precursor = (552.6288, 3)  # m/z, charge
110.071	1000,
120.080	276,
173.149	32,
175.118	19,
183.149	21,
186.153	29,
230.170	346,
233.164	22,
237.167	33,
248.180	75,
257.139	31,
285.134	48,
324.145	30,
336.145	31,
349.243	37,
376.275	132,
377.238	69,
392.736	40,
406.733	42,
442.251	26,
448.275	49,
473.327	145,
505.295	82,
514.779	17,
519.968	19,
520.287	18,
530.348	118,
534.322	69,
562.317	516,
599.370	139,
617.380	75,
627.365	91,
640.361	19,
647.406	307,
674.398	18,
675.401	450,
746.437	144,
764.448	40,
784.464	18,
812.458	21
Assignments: 110.071 = H immonium, 120.080 = F immonium, 230.170 = tag ion, 237.167 = y(2)^2, 257.139 = int HF-CO, 285.134 = int HF, 349.243 = a(1), 376.275 = y(1), 377.238 = b(1), 406.733 = b(6)^2, 442.251 = y(6)-H3PO4^2, 448.275 = b(2), 473.327 = y(2), 505.295 = b(3), 514.779 = b(8)-H3PO4^2, 519.968 = p-H3PO4^3, 530.348 = y(3), 534.322 = a(4), 562.317 = b(4), 599.370 = y(4)-H3PO4, 647.406 = a(5), 675.401 = b(5), 746.437 = y(5)-H3PO4, 784.464 = a(6), 812.458 = b(6)
Peptide call: (+229.16)-FAGGLHFS(+79.97)GPK(+229.16) 99%
Modified residues: a TMT 6/10/11-plex tag on the N-terminus, phosphorylation on S8 and a TMT 6/10/11-plex tag on K11
Molecular formula: C69[13C]8H117N16[15N]2O20P
Monoisotopic mass: 1654.8638 Da
Precursor error: +0.5 ppm
Bond coverage: 9 of 10
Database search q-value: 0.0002
Order not shown by the fragments: F7-S8

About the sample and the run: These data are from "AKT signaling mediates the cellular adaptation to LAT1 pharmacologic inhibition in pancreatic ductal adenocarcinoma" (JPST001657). The sample derives from Homo sapiens. Proteolysis was carried out with trypsin. Instrument = Q Exactive.